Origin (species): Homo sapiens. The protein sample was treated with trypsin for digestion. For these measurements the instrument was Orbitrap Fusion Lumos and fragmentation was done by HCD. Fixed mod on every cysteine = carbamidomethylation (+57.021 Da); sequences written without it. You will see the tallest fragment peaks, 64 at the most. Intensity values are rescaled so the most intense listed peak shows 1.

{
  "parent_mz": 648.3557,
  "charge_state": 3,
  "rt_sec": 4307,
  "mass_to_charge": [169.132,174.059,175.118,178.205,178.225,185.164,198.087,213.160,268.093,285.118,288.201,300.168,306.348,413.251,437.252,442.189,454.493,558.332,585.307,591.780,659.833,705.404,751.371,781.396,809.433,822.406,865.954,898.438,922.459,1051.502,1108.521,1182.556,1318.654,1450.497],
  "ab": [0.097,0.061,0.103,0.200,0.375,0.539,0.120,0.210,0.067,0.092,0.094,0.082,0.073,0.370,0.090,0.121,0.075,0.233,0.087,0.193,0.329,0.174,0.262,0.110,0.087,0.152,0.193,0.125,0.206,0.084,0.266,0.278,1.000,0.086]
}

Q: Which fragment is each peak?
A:
y(1)	175.118
y(5)	558.332
y(6)	705.404
y(8)	922.459
y(9)	1051.502
y(10)	1108.521
y(12)	1318.654
y(12) 2+	659.833
y(15) 2+	865.954
b(2)	213.160
a(2)	185.164
GK(+114.04) internal	300.168
LGK(+114.04) internal	413.251

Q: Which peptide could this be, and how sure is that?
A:
1. LVLGK(+114.04)PLGEGCFGQVVR (confidence 99%)